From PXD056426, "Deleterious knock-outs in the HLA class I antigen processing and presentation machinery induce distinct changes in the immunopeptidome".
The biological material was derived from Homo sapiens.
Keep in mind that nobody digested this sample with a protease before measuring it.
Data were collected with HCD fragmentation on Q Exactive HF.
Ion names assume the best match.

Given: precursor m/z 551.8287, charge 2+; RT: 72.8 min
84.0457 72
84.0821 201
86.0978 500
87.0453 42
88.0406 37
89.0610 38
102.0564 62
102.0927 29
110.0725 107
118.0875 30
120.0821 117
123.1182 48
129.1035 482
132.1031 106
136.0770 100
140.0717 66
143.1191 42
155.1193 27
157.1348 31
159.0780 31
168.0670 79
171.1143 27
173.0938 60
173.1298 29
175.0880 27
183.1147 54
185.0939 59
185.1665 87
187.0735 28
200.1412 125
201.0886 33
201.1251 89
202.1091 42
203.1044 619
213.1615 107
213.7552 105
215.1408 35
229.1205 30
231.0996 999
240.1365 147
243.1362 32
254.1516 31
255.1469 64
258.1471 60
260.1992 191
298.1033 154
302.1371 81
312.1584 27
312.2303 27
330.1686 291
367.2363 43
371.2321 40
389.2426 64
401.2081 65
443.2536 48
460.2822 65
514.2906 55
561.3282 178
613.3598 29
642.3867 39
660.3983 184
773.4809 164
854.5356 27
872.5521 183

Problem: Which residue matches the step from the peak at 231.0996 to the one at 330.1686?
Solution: A residue mass of 99.0684, that of valine (V), matches the observed gap of 99.0690.

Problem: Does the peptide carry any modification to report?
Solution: No reportable modification.

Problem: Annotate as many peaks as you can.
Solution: y1 = 132.1031 | y2 = 260.1992 | y3 = 389.2426 | y4 = 460.2822 | y5 = 561.3282 | y6 = 660.3983 | y7 = 773.4809 | y8 = 872.5521 | b2 = 231.0996 | b3 = 330.1686 | b4 = 443.2536 | y3-H2O = 371.2321 | y6-H2O = 642.3867 | y8-H2O = 854.5356 | b3-H2O = 312.1584 | a2 = 203.1044 | internal-TA = 173.0938 | internal-VT-CO = 173.1298 | internal-VT-H2O = 183.1147 | internal-VL-CO = 185.1665 | internal-AE = 201.0886 | internal-VT = 201.1251 | internal-VL = 213.1615 | internal-EV = 229.1205 | internal-EK-H2O = 240.1365 | internal-EK = 258.1471 | internal-TAE = 302.1371 | internal-VLV = 312.2303 | internal-VTAE = 401.2081 | Imm-E-H2O = 84.0457 | Imm-K-NH3 = 84.0821 | Imm-L/I = 86.0978 | Imm-E = 102.0564

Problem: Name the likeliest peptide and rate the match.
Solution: TEVLVTAEKL (prob. 0.99)

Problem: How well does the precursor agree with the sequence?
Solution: Since the calculated m/z is 551.8213, the error works out to +13.3 ppm.

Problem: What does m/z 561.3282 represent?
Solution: Ion y5 is the peak at m/z 561.3282: the last 5 residues (TAEKL), charge 1+.